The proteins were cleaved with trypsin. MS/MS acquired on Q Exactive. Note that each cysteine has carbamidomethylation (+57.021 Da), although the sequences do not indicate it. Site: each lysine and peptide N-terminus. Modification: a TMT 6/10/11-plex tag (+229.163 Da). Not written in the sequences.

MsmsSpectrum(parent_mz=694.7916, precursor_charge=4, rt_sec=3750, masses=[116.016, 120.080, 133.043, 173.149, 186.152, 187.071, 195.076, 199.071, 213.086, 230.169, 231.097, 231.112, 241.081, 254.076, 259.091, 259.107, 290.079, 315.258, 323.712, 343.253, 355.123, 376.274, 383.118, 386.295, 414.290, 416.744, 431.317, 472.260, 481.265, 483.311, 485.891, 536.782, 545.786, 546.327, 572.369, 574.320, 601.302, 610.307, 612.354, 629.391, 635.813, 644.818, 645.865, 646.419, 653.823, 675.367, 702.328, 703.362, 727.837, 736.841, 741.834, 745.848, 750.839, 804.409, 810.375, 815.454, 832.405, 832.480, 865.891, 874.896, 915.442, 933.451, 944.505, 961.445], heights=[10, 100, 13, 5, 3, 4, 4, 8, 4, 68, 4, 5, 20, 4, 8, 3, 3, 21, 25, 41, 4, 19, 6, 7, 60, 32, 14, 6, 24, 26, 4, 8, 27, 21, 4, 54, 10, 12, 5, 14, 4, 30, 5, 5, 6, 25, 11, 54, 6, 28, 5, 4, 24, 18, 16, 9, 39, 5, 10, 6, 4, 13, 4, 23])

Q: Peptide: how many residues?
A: 19 residues.

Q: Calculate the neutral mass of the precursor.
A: A neutral mass of 2775.137 Da follows from (m/z − 1.00728) × 4.

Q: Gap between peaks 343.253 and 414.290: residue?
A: Gap of 71.037 observed, consistent with residue mass 71.037 for alanine (A).

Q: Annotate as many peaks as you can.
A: imm F 120.080 | imm C(cam) 133.043 | int(EG) 187.071 | tag ion 230.169 | int(EE-CO) 231.097 | int(EE-H2O) 241.081 | int(EE) 259.091 | int(CE) 290.079 | a1 315.258 | y4++ 323.712 | b1 343.253 | y1 376.274 | a2 386.295 | b2 414.290 | y6++ 416.744 | y7-H2O++ 472.260 | y7++ 481.265 | y8-H2O++ 536.782 | y8++ 545.786 | a3 546.327 | y3-NH3 572.369 | b3 574.320 | y9-H2O++ 601.302 | y9++ 610.307 | y4-NH3 629.391 | y10-H3PO4++ 644.818 | y4 646.419 | a4 675.367 | y11-H3PO4++ 702.328 | b4 703.362 | a5 804.409 | y6-NH3 815.454 | b5 832.405 | y6 832.480 | a6 933.451 | y7-NH3 944.505 | b6 961.445

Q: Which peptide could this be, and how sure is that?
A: IACEEEFS[Phospho]DS[Phospho]EEEGEGGRK
Assignment confidence: 0.99

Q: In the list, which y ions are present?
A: y1, y4, y6, y7, y8 and y9.

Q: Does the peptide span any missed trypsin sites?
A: The count is 1, after R18.

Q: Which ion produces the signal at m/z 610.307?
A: The peak at m/z 610.307 comes from y9++, that is, the last 9 residues (EEEGEGGRK), charge 2+.